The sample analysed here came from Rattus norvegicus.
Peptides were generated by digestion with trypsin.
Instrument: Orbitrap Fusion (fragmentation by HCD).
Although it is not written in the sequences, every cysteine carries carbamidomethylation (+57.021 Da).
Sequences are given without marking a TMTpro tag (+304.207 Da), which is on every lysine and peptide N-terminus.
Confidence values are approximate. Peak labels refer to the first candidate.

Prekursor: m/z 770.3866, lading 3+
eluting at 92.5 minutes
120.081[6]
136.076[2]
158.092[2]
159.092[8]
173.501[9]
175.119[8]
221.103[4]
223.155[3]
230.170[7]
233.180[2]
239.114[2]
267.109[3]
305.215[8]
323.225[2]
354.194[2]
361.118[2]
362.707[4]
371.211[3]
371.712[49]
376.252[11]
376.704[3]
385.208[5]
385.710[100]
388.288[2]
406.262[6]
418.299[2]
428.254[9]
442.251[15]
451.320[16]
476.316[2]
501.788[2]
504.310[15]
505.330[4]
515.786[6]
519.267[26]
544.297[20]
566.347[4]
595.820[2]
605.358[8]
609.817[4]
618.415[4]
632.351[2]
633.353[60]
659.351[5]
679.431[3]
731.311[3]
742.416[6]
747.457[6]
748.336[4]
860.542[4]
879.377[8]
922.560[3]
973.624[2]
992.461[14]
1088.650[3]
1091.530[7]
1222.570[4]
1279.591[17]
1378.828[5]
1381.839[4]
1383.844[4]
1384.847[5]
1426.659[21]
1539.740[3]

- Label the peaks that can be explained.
  175.119 y1, 519.267 y4, 748.336 y6, 879.377 y7, 992.461 y8, 1091.530 y9, 1222.570 y10, 1279.591 y11, 1426.659 y12, 1539.740 y13, 376.252 b1, 504.310 b2, 633.353 b3, 385.710 b4(2+), 442.251 b5(2+), 515.786 b6(2+), 544.297 b7(2+), 609.817 b8(2+), 659.351 b9(2+), 158.092 y1-17, 731.311 y6-17, 376.704 b4-18(2+), 476.316 a2, 605.358 a3, 239.114 internal EH-28, 267.109 internal EH, 361.118 internal MND, 120.081 imm. F, 159.092 imm. W, 305.215 intact tag

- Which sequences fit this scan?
  AQEHIFGMVLMNDWSAR
Certainty: near certain
Other possibilities: n/a

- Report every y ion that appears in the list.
  y1, y4, y6, y7, y8, y9, y10, y11, y12 and y13.